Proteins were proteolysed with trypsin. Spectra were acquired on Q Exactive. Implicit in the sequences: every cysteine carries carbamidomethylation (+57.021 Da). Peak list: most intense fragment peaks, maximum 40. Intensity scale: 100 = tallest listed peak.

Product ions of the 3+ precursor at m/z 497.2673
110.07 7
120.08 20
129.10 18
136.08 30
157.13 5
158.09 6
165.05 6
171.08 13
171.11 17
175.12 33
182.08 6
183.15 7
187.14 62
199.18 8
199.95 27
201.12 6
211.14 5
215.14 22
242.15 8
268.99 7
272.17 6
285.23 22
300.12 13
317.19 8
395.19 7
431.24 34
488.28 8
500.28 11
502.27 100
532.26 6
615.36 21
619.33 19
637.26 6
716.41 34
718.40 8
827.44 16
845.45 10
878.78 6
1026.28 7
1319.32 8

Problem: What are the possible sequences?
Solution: TLSTEIETLANAAR
Match confidence: 99%
Alternative assignments: none in contention

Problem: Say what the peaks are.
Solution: {"158.09": "y1-NH3", "175.12": "y1", "187.14": "a2", "201.12": "int LS", "215.14": "b2", "317.19": "y3", "431.24": "y4", "502.27": "y5", "532.26": "b5", "615.36": "y6", "716.41": "y7", "827.44": "y8-H2O", "845.45": "y8"}

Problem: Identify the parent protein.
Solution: HAMP domain-containing protein (FUT82_05875, A0AAE6M7A9, Treponema phagedenis), residues 572 to 585 (not unique: other genes encoding it, 1).

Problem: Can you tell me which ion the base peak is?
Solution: Ion: y5. m/z: 502.27. Corresponds to the last 5 residues (ANAAR), charge 1+.

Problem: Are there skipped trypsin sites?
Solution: No, none.

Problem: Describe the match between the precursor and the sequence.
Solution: Against the calculated m/z of 497.2667, the error is +1.1 ppm.